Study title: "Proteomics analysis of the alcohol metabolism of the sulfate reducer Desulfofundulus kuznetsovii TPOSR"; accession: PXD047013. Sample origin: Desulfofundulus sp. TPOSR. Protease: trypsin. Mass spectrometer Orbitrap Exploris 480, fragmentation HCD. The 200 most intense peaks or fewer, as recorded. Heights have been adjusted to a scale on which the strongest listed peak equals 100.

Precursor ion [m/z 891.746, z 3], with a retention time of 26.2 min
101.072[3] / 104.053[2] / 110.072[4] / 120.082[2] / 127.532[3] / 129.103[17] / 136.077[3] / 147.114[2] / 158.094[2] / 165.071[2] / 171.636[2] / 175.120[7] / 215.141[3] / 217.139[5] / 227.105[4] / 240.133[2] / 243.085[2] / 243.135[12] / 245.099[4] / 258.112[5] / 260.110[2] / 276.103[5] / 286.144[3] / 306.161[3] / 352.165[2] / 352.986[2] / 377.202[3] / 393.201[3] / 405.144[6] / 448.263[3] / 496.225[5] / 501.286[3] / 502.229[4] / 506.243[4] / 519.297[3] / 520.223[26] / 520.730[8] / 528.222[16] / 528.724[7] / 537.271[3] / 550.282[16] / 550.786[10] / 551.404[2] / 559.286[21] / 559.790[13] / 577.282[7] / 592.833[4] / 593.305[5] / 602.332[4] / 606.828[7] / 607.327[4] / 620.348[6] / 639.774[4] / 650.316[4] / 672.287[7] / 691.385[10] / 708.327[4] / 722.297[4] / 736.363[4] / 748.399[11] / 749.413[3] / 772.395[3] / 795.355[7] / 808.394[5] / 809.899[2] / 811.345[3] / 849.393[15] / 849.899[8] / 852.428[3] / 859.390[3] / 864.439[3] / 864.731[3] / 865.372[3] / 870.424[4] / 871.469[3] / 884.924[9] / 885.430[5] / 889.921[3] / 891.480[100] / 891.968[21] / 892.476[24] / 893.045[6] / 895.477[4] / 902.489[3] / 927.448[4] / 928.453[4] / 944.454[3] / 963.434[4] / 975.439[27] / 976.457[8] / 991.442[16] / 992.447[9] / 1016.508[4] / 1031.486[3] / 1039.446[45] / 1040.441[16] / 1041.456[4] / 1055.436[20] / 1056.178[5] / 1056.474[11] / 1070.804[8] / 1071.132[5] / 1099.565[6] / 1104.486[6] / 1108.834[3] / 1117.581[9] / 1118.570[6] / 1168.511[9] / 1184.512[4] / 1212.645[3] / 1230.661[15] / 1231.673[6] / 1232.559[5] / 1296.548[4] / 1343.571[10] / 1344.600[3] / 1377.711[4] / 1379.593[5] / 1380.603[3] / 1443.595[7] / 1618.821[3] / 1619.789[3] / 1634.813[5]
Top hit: KAFTATAGPGNTLM[+15.9949]QEPM[+15.9949]SMAEAMR 98%
Modified residues: oxidation on M14 and oxidation on M18; Formula: C110H181N31O38S4; Bond coverage: 19 of 24; Precursor neutral mass: 2672.216 Da; Order taken from the database: K1-T4, P9-G10, P17-M18
Fragment ions: 101.072 [imm(Q)]; 104.053 [imm(M)]; 120.082 [imm(F)]; 158.094 [y1-17]; 175.120 [y1]; 215.141 [int. TL]; 227.105 [int. EP]; 245.099 [int. PM[+15.9949]]; 258.112 [int. QE]; 276.103 [int. M[+15.9949]Q]; 306.161 [y2]; 377.202 [y3]; 405.144 [int. M[+15.9949]QE]; 448.263 [b4]; 501.286 [b5-18]; 506.243 [y4]; 519.297 [b5]; 520.223 [y9^2]; 520.730 [y9^2 M+1]; 550.282 [b12-18^2]; 550.786 [b12-18^2 M+1]; 559.286 [b12^2]; 559.790 [b12^2 M+1]; 577.282 [y5]; 602.332 [b6-18]; 606.828 [b13-18^2]; 607.327 [b13-18^2 M+1]; 620.348 [b6]; 639.774 [y11-18^2]; 691.385 [b7]; 708.327 [y6]; 722.297 [y12^2]; 748.399 [b8]; 795.355 [y7]; 870.424 [parent-64^3]; 902.489 [b10]; 963.434 [y17^2]; 1016.508 [b11]; 1039.446 [y9]; 1040.441 [y9 M+1]; 1099.565 [b12-18]; 1104.486 [y21-18^2]; 1117.581 [b12]; 1168.511 [y10]; 1184.512 [b23^2]; 1212.645 [b13-18]; 1230.661 [b13]; 1231.673 [b13 M+1]; 1232.559 [y11-64]; 1296.548 [y11]; 1377.711 [b14]; 1379.593 [y12-64]; 1380.603 [y12-64 M+1]; 1443.595 [y12]; 1634.813 [b16]